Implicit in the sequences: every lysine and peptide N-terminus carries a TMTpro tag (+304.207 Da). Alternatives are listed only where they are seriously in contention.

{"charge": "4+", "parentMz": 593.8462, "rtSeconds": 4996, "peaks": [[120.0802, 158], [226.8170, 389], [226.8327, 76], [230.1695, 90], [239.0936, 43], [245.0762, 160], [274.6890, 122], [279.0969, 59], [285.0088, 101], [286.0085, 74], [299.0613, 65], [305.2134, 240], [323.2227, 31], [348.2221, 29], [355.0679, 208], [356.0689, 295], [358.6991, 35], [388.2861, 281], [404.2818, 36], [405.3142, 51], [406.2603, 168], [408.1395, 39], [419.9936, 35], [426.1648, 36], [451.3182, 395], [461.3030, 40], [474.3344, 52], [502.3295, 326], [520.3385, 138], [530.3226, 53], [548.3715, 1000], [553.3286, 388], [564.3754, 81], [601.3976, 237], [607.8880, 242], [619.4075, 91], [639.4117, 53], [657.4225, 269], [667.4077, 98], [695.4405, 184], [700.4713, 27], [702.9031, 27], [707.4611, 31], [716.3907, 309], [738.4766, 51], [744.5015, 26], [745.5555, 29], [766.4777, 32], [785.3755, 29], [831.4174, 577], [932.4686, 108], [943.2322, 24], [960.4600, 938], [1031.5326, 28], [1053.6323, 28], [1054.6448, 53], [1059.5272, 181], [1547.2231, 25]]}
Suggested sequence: TFYDEVVSKFPK
Conf.: 0.99
Theoretical neutral mass: 2371.3609 Da | Explained intensity: 74% | Backbone bonds with an ion: 11 of 11 | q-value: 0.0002 | Observed mass: 2371.356 Da
Labelled peaks: 548.3715 y2, 960.4600 b5, 831.4174 b4, 451.3182 y1, 553.3286 b2, 502.3295 internal SK-H2O, 716.3907 b3, 657.4225 y6 2+, 607.8880 y5 2+, 305.2134 whole tag, 601.3976 internal VSK-H2O, 695.4405 y3, 1059.5272 b6, 406.2603 b1, 245.0762 internal DE, 120.0802 F immonium, 520.3385 internal SK, 274.6890 y2 2+, 932.4686 a5, 667.4077 internal SKF, 619.4075 internal VSK, 564.3754 y4 2+, 279.0969 internal YD, 408.1395 internal YDE, 426.1648 internal FYD, 766.4777 internal VSKF, 348.2221 y3 2+, 1031.5326 a6

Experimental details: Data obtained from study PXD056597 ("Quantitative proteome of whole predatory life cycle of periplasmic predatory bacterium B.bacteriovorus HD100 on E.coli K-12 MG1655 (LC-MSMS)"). Sample species: Bdellovibrio bacteriovorus HD100. Sample details: strain: HD100 and K-12 MG1655; material: cell pellet; genotype: wild type; medium: Ca/HEPES buffer. The protease used was trypsin. The instrument was Orbitrap Fusion Lumos.